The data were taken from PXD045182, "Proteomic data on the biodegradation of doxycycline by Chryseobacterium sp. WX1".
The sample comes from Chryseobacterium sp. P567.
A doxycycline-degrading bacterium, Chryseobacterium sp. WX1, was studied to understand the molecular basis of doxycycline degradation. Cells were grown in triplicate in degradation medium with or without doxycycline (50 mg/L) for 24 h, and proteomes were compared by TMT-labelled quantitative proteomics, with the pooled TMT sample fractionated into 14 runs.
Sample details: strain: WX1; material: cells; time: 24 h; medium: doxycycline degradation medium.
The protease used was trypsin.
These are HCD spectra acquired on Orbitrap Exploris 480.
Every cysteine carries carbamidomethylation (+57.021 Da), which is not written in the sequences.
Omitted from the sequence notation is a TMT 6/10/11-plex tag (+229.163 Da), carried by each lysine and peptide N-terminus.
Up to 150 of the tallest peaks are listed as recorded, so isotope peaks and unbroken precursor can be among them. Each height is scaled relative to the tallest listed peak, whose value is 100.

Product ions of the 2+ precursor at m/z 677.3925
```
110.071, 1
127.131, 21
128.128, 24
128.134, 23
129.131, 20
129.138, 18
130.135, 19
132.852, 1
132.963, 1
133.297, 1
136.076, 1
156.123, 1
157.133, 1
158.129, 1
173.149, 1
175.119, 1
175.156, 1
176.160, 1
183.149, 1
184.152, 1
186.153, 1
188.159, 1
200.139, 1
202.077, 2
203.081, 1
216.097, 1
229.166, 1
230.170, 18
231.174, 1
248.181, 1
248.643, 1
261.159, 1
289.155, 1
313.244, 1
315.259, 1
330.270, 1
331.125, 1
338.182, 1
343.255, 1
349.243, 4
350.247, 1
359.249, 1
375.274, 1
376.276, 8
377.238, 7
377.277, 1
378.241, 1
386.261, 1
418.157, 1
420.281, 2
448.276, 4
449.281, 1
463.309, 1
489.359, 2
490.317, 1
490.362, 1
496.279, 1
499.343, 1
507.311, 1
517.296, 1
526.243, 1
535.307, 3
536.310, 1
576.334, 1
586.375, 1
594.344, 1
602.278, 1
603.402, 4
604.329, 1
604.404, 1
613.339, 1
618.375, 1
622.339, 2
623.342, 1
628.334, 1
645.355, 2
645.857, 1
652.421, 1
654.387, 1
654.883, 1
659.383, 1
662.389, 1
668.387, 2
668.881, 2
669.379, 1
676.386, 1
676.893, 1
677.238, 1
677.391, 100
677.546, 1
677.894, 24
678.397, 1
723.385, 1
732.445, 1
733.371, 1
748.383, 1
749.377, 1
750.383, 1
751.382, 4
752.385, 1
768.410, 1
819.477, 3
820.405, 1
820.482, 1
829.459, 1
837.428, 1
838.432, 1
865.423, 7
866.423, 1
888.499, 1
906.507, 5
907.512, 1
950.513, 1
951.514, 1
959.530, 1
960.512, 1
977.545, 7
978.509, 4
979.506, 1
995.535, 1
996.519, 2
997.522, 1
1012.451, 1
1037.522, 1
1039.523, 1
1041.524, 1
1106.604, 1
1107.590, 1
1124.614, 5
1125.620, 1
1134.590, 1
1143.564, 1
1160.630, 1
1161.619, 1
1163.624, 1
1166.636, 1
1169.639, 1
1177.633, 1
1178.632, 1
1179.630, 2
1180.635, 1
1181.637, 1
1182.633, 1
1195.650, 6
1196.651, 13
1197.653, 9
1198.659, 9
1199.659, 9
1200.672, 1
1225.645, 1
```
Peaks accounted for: 677.391 (precursor^2), 128.128 (tag reporter), 677.894 (precursor^2 isotope), 128.134 (tag reporter), 127.131 (tag reporter), 129.131 (tag reporter), 130.135 (tag reporter), 129.138 (tag reporter), 230.170 (intact tag), 376.276 (y1), 377.238 (b1), 977.545 (y7), 865.423 (b6), 906.507 (y6), 978.509 (b7), 448.276 (b2), 751.382 (b5), 603.402 (y3), 349.243 (a1), 819.477 (y5), 535.307 (b3), 489.359 (y2), 668.881 (precursor-NH3^2), 668.387 (precursor-H2O^2), 622.339 (b4), 420.281 (a2), 732.445 (y4), 866.423 (b6 isotope), 678.397 (precursor^2 2nd isotope), 723.385 (a5), 950.513 (a7), 979.506 (b7 isotope), 837.428 (a6), 594.344 (a4), 231.174 (intact tag isotope), 752.385 (b5 isotope), 377.277 (y1 isotope), 669.379 (precursor-NH3^2 isotope), 907.512 (y6 isotope), 507.311 (a3), 586.375 (y3-NH3), 449.281 (b2 isotope), 378.241 (b1 isotope), 733.371 (b5-H2O), 820.482 (y5 isotope), 604.329 (b4-H2O), 888.499 (y6-H2O), 604.404 (y3 isotope), 623.342 (b4 isotope), 959.530 (y7-H2O), 951.514 (a7 isotope), 517.296 (b3-H2O), 490.362 (y2 isotope), 359.249 (y1-NH3), 838.432 (a6 isotope), 536.310 (b3 isotope), 350.247 (a1 isotope), 331.125 (internal-SEN), 418.157 (internal-SSEN)
Best hit: FASSENIK
Match confidence: confident, 99%
Modifications: only the fixed ones
Molecular formula: C55[13C]8H102N12[15N]2O18
Calculated monoisotopic mass: 1352.7706 Da
Mass error: -0.1 ppm
Share of listed intensity explained: 80%
Backbone bonds with an ion: 7 of 7
Observed mass: 1352.770 Da
Stretches of unproven order: none